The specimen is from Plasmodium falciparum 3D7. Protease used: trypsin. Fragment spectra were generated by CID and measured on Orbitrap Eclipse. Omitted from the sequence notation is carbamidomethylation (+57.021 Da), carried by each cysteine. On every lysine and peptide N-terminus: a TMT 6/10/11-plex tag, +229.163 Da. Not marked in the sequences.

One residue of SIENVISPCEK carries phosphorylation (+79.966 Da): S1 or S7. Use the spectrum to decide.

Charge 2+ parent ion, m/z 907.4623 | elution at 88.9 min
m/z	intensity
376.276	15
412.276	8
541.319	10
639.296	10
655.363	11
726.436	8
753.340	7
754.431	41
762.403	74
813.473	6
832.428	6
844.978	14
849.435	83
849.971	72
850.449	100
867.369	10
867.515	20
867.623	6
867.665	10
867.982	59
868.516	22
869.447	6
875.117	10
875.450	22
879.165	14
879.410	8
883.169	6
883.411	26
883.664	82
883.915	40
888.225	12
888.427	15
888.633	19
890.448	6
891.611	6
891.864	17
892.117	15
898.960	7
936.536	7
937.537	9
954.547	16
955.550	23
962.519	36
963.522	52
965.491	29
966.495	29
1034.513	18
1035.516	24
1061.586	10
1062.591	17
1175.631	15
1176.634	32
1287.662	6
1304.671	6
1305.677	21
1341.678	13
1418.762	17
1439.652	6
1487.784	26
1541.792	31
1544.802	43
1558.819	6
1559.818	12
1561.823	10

The ions y5 at 849.435, y6 at 962.519 and b6 at 965.491 fit S1 and not S7. The answer is S1, corresponding to S[Phospho]IENVISPCEK.

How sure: firm
Peaks accounted for: 376.276 y1; 412.276 b2-H3PO4; 541.319 b3-H3PO4; 639.296 b3; 655.363 b4-H3PO4; 753.340 b4; 754.431 b5-H3PO4; 762.403 y4; 849.435 y5; 867.515 b6-H3PO4; 954.547 b7-H3PO4; 962.519 y6; 965.491 b6; 966.495 b6 iso1; 1034.513 b7-H2O; 1061.586 y7; 1175.631 y8; 1304.671 y9